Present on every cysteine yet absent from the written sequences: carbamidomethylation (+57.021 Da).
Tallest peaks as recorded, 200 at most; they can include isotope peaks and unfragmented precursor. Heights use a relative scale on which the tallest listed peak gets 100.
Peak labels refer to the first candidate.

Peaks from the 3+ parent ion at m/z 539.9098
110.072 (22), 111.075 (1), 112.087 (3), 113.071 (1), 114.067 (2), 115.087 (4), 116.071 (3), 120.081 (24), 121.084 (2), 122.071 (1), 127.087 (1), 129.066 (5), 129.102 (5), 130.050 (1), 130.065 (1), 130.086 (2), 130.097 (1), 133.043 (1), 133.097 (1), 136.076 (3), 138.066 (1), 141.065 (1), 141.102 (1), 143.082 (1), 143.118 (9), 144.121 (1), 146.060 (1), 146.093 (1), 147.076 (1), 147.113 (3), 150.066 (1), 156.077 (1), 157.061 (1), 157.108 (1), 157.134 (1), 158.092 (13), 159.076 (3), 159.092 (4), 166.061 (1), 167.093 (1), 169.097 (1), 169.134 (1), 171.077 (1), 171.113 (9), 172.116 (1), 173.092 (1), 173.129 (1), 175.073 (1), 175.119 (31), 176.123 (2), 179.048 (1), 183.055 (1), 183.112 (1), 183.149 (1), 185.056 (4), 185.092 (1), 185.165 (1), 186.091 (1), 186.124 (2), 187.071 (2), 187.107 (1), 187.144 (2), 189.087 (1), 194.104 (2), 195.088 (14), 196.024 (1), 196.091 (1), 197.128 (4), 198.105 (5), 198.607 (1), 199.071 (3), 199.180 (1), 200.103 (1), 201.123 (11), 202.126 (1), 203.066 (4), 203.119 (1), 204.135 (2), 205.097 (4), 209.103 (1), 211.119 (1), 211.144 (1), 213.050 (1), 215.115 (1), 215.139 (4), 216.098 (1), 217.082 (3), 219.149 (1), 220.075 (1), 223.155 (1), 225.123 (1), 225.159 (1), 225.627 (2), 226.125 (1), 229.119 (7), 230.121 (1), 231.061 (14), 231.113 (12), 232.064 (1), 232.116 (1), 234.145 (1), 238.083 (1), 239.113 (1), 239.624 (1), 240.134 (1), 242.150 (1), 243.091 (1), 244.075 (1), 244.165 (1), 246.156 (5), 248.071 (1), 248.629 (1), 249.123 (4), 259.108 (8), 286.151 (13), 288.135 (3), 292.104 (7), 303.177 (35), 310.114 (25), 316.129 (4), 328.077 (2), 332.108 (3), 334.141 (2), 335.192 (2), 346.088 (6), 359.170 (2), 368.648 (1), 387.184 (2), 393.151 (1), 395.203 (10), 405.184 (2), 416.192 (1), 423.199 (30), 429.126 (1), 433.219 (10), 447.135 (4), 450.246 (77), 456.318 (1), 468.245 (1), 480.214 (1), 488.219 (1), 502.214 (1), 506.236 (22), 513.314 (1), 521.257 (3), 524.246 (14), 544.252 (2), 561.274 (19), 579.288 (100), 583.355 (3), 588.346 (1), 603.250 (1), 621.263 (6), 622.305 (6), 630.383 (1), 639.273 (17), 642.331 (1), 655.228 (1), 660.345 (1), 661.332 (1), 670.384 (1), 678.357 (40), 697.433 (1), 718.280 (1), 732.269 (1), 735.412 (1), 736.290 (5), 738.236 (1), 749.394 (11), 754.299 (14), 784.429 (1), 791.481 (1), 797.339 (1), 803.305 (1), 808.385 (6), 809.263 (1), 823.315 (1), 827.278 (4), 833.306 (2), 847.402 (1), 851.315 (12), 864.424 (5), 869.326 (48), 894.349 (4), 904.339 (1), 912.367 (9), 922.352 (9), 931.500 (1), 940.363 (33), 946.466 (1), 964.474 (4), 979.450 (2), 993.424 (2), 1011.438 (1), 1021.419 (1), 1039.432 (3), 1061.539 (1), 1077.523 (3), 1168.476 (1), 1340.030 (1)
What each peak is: 175.119 is y1 +R, 246.156 is y2 +A, 303.177 is y3 +G, 450.246 is y4 +F, 225.627 is y4²⁺, 579.288 is y5 +E, 678.357 is y6 +V, 749.394 is y7 +A, 864.424 is y8 +D, 979.450 is y9 +D, 195.088 is b2 +HG, 310.114 is b3 +D, 423.199 is b4 +I, 524.246 is b5 +T, 639.273 is b6 +D, 754.299 is b7 +D, 869.326 is b8 +D, 940.363 is b9 +A, 1039.432 is b10 +V, 1168.476 is b11 +E, 157.108 is y1-H2O, 158.092 is y1-NH3, 286.151 is y3-NH3, 433.219 is y4-NH3, 561.274 is y5-H2O, 660.345 is y6-H2O, 661.332 is y6-NH3, 847.402 is y8-NH3, 292.104 is b3-H2O, 405.184 is b4-H2O, 506.236 is b5-H2O, 621.263 is b6-H2O, 736.290 is b7-H2O, 368.648 is b7-H2O²⁺, 851.315 is b8-H2O, 922.352 is b9-H2O, 1021.419 is b10-H2O, 167.093 is a2, 395.203 is a4, 912.367 is a9, 1011.438 is a10, 129.066 is internal GA, 143.118 is internal AV-CO, 159.076 is internal DA-CO, 171.113 is internal AV, 187.071 is internal DA, 187.144 is internal IT-CO, 189.087 is internal TD-CO, 197.128 is internal IT-H2O, 199.071 is internal TD-H2O, 201.123 is internal DI-CO, 203.066 is internal DD-CO, 205.097 is internal FG, 215.139 is internal IT, 217.082 is internal TD, 229.119 is internal DI, 231.061 is internal DD, 316.129 is internal EFG-H2O, 332.108 is internal TDD, 334.141 is internal EFG, 346.088 is internal DDD, 447.135 is internal TDDD, 110.072 is H immonium, 112.087 is R-NH3 immonium, 120.081 is F immonium, 111.075 is H immonium isotope, 121.084 is F immonium isotope, 144.121 is internal AV-CO isotope, 172.116 is internal AV isotope, 176.123 is y1 isotope, 196.091 is b2 isotope, 202.126 is internal DI-CO isotope, 230.121 is internal DI isotope, 232.064 is internal DD isotope
Proposed sequence: HGDITDDDAVEFGAR (very strong, 99%)
Elemental formula: C67H100N20O27
Monoisotopic mass: 1616.7067 Da
Mass error: +0.6 ppm
Explained intensity: 81%
Bond coverage: 13 of 14
Precursor neutral mass: 1616.708 Da
Stretches of unproven order: H1-G2

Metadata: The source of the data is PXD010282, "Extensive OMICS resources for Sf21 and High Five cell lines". Species listed for the study: Spodoptera frugiperda and Trichoplusia ni. Conditions of this sample: strain: Sf21; material: cells; extract: tryptic peptides, high pH reversed-phase prefractionated; method: MaxQuant Andromeda peak list, HCD FTMS. Proteolysis was carried out with trypsin. Multiply charged fragments may be listed at their singly charged m/z, since the data were charge-deconvoluted.